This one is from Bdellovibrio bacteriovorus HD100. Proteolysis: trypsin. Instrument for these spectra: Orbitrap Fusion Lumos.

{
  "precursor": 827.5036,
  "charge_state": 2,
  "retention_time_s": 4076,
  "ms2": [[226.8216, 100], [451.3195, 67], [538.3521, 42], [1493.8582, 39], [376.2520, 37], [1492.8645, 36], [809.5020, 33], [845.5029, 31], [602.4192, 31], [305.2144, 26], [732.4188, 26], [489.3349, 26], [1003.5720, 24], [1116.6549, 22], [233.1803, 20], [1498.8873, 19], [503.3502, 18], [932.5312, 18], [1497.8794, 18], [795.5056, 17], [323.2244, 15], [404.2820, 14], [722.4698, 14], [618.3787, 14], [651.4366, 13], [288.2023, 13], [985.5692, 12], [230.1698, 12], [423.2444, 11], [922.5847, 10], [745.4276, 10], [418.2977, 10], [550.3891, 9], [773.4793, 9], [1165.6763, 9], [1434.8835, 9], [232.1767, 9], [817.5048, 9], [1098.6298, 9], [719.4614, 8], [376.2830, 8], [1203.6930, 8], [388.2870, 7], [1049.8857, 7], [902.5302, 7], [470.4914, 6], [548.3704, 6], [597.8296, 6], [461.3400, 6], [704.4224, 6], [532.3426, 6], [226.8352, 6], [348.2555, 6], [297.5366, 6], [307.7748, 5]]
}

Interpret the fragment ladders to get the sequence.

Precursor m/z 827.5036 at 2+ works out to 1652.993 Da neutral mass.

The y-ion series, read from the C-terminus, with a start of 19.018 (water plus a proton):
y1 451.3195: +432.3017 = K(+304.21)
y2 538.3521: +87.0326 = S
y3 651.4366: +113.0845 = L/I
y4 722.4698: +71.0332 = A
y5 809.5020: +87.0322 = S
y6 922.5847: +113.0827 = L/I
y8 1165.6763: +243.0916 = possibly D + Q, or E + N, or G + W
Remaining mass between the last y ion and MH+: 488.32 = possibly A + L/I, after taking off the terminal +304.21

Reading the b ions from the N-terminus, with a proton (1.007) as the start:
b1 376.2520: +375.2447 = A with the terminal +304.21
b2 489.3349: +113.0829 = L/I
b3 618.3787: +129.0438 = E
b4 732.4188: +114.0401 = N
b5 845.5029: +113.0841 = L/I
b6 932.5312: +87.0283 = S
b7 1003.5720: +71.0408 = A
b8 1116.6549: +113.0829 = L/I
b9 1203.6930: +87.0381 = S
Last b ion to MH+ minus water: 432.30 = K(+304.21)

For the matched peptide, (tmtpro)-AIENLSAISK(tmtpro), the calculated mass is 1652.996 Da. These steps cannot tell L from I.

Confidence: near certain
Peak labels: 305.2144 -> whole tag, 348.2555 -> a1, 376.2520 -> b1, 451.3195 -> y1, 461.3400 -> a2, 489.3349 -> b2, 538.3521 -> y2, 618.3787 -> b3, 651.4366 -> y3, 704.4224 -> a4, 722.4698 -> y4, 732.4188 -> b4, 809.5020 -> y5, 817.5048 -> a5, 845.5029 -> b5, 922.5847 -> y6, 932.5312 -> b6, 985.5692 -> b7-H2O, 1003.5720 -> b7, 1098.6298 -> b8-H2O, 1116.6549 -> b8, 1165.6763 -> y8, 1203.6930 -> b9